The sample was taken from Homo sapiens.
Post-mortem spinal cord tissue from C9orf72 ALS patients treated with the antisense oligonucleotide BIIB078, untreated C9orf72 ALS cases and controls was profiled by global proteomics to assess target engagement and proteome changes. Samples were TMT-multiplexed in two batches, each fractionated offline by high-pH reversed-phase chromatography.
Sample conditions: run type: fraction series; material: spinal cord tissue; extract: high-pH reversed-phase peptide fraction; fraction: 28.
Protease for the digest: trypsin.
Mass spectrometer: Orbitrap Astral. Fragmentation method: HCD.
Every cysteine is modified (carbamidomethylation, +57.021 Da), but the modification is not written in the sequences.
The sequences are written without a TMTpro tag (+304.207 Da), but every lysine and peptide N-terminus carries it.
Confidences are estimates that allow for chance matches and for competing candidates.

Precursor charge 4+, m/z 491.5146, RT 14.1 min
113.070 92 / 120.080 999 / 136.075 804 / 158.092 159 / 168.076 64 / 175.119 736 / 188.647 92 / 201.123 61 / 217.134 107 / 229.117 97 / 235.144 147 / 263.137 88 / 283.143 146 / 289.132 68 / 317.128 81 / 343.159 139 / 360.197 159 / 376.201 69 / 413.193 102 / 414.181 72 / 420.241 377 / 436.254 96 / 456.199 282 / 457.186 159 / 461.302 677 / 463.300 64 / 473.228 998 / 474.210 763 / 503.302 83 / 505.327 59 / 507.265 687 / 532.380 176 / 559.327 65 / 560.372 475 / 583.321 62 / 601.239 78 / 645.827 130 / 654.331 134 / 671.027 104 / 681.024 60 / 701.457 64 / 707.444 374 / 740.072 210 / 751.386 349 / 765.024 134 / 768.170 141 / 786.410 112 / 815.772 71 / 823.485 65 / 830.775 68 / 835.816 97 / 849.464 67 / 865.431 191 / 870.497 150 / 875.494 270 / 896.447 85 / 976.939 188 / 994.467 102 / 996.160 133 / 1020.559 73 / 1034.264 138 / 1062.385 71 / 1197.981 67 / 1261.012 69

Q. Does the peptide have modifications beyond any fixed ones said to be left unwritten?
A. No reportable modification.

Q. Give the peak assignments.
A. 120.080 (imm(F)); 136.075 (imm(Y)); 158.092 (y1-NH3); 175.119 (y1); 201.123 (VE-CO internal); 229.117 (VE internal); 235.144 (YV-CO internal); 263.137 (YV internal); 343.159 (VEN internal); 360.197 (y3); 376.201 (y6++); 461.302 (b2); 507.265 (y4); 532.380 (a3); 560.372 (b3); 654.331 (y5); 707.444 (b4); 751.386 (y6); 865.431 (y7); 870.497 (b5); 994.467 (y8)

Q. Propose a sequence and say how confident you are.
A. VGVFYVENPFFGQR 99%